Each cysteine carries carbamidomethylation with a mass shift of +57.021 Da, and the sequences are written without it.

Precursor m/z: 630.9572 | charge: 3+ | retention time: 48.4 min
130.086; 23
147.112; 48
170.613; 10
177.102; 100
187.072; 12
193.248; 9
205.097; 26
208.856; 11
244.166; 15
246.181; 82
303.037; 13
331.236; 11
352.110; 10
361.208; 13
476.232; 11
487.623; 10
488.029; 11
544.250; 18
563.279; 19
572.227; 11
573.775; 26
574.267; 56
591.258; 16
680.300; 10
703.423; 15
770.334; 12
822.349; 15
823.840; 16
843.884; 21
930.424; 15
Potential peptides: {"GFEDNNKGYFKDN[Deamidated]DVK": "probable, 90%"}
Elemental formula: C83H119N21O30 | Calculated mass: 1889.8432 Da | Backbone bonds with an ion: 6 of 15 | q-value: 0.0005 | Protein's organism: Bacillus atrophaeus
Assigned peaks: 130.086 (y1-NH3), 147.112 (y1), 177.102 (a2), 205.097 (b2), 246.181 (y2), 361.208 (y3), 476.232 (y4), 591.258 (y5), 843.884 (y14++)

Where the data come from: Organism: Bacillus atrophaeus ATCC 9372. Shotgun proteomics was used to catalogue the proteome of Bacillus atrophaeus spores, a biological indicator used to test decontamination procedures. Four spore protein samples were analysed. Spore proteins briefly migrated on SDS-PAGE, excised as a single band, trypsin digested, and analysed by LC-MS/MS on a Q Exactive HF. Sample conditions: strain: ATCC 9372; material: spores; extract: SDS-PAGE single band, trypsin digest. The sample was digested using trypsin. Analysis was carried out on Q Exactive HF.